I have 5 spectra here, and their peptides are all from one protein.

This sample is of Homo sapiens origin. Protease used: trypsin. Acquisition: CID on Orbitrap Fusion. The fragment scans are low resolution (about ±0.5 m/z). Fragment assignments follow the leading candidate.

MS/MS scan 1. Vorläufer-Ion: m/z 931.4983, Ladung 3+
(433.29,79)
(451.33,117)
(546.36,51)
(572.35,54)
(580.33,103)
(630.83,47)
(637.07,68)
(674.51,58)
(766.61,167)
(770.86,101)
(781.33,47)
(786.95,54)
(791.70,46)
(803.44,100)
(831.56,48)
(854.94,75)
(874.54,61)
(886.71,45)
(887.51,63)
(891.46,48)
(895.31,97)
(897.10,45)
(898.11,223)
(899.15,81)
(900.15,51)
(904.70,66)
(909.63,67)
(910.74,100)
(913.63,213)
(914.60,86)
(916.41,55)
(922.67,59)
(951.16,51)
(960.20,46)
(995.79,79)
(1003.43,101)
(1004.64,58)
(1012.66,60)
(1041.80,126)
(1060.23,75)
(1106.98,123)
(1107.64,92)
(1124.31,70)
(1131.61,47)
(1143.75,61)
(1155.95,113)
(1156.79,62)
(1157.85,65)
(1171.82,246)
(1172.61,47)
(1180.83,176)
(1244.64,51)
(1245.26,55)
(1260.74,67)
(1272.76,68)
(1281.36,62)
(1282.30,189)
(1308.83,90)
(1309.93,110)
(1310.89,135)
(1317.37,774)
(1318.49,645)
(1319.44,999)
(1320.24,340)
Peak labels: 1171.82 b14²⁺ or y14-H2O²⁺, 1180.83 y14²⁺, 1106.98 b13²⁺, 451.33 y1, 580.33 y2, 1003.43 b6, 803.44 b4, 895.31 y9²⁺, 1060.23 y12²⁺, 1124.31 y13²⁺, 1272.76 y5, 1260.74 b8, 874.54 b5, 1143.75 y4, 1012.66 y3, 674.51 b3, 572.35 y4²⁺, 546.36 b2, 831.56 y8²⁺, 1131.61 b7, 630.83 b8²⁺, 960.20 y10²⁺
Ranked matches:
- (+304.21)-QLQEAEQEMEEMK(+304.21)EK(+304.21) - very strong, 99%

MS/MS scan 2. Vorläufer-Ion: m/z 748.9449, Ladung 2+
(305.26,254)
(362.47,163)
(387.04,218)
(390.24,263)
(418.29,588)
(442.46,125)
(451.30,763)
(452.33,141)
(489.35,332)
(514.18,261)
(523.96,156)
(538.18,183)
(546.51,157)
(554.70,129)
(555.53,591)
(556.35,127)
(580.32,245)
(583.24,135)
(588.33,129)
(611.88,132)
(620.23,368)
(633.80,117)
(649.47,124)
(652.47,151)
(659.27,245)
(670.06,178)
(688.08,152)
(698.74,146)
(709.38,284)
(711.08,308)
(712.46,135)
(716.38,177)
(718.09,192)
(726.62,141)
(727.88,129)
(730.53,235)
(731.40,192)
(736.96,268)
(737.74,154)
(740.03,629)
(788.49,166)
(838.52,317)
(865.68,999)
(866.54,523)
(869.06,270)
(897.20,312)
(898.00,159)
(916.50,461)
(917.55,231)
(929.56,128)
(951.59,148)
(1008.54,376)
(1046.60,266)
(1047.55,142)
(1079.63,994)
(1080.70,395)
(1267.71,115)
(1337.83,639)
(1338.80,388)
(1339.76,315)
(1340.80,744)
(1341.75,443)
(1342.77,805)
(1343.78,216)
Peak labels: 1079.63 y7, 451.30 y1, 740.03 parent-H2O²⁺, 418.29 b1, 1080.70 y7 13C, 1008.54 y6, 489.35 b2, 838.52 y4, 709.38 y3, 1046.60 b7, 390.24 a1, 580.32 y2, 788.49 b5, 546.51 b3, 951.59 y5, 1047.55 b7 13C, 452.33 y1 13C
Ranked matches:
- (+304.21)-IAGLEEEK(+304.21) - very strong, 99%

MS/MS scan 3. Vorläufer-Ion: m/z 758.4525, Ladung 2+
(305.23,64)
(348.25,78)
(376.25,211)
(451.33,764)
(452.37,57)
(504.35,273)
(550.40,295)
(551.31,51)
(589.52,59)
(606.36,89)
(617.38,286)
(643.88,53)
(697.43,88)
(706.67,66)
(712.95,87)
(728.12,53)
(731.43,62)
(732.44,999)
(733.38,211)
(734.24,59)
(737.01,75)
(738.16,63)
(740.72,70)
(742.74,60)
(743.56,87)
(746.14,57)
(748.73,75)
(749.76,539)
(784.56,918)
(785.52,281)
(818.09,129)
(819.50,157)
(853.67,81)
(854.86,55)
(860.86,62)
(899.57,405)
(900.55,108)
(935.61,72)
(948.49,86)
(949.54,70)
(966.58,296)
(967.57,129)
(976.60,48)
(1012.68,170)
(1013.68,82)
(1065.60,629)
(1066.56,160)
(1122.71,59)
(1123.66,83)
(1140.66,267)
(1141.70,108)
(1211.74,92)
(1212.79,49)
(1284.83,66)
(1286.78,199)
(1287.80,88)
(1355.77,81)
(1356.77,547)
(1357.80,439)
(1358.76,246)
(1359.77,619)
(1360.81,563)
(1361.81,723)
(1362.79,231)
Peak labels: 732.44 b4, 784.56 y4, 451.33 y1, 1065.60 b7, 749.76 parent-H2O²⁺, 899.57 y5, 966.58 b6, 550.40 y2, 617.38 b3, 785.52 y4 13C, 504.35 b2, 1140.66 y7, 733.38 b4 13C, 376.25 b1, 1012.68 y6, 1066.56 b7 13C, 819.50 b5, 967.57 b6 13C, 900.55 y5 13C, 1141.70 y7 13C, 697.43 y3, 948.49 b6-H2O, 1123.66 y7-NH3, 1013.68 y6 13C, 348.25 a1, 1122.71 y7-H2O, 589.52 a3, 452.37 y1 13C, 551.31 y2 13C
Ranked matches:
- (+304.21)-AQLDSFVK(+304.21) - very strong, 99%

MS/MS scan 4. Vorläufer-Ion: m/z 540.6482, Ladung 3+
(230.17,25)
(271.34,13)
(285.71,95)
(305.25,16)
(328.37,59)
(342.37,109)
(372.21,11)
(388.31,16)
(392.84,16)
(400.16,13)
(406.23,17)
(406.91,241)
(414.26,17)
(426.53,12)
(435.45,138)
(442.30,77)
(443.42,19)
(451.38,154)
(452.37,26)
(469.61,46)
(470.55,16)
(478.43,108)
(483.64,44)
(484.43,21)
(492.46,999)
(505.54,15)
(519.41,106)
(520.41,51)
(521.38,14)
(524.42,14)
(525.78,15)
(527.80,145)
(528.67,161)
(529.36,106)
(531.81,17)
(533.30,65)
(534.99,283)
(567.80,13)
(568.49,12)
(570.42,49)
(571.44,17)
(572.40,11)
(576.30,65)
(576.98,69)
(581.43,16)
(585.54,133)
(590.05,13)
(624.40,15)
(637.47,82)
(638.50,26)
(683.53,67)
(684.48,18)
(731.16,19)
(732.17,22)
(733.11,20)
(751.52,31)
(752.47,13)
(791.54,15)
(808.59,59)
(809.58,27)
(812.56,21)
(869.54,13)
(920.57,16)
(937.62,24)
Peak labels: 492.46 b6²⁺, 534.99 parent-H2O³⁺, 406.91 b4²⁺, 451.38 y1, 435.45 b5²⁺, 585.54 b8²⁺, 342.37 b3²⁺, 285.71 b2²⁺, 637.47 y3, 442.30 b1, 683.53 b3, 808.59 y5, 570.42 b2, 469.61 y6²⁺, 751.52 y4, 809.58 y5 13C, 638.50 y3 13C, 452.37 y1 13C, 937.62 y6, 812.56 b4, 443.42 b1 13C, 684.48 b3 13C, 571.44 b2 13C, 752.47 y4 13C
Ranked matches:
- (+304.21)-HQIEGNVSK(+304.21) - very strong, 99%

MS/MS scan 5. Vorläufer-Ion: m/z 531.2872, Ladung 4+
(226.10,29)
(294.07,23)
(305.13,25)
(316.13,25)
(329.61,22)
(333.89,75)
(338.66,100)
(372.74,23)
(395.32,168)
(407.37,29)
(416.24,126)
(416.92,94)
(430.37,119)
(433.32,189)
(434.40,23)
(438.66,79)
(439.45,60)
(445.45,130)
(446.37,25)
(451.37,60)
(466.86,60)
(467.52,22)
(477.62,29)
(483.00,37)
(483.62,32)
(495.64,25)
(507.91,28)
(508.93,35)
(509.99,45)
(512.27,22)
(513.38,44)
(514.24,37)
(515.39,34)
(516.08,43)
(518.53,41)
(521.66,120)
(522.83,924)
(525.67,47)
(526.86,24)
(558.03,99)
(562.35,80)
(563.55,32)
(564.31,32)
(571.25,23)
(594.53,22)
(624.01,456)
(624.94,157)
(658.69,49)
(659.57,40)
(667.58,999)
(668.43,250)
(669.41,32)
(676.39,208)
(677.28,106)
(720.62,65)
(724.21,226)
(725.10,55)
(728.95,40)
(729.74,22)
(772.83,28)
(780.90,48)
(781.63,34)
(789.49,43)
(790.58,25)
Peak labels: 667.58 y10²⁺, 624.01 y9²⁺, 724.21 y11²⁺, 676.39 b3, 433.32 b1, 395.32 b4²⁺, 445.45 y10³⁺, 416.24 y3, 677.28 b3 13C, 562.35 b2, 789.49 b4, 563.55 b2 13C, 790.58 b4 13C, 434.40 b1 13C
Ranked matches:
- (+304.21)-QENLSWQHELHQLR - very strong, 99%

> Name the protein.
Golgin subfamily B member 1 (GOLGB1, Q14789).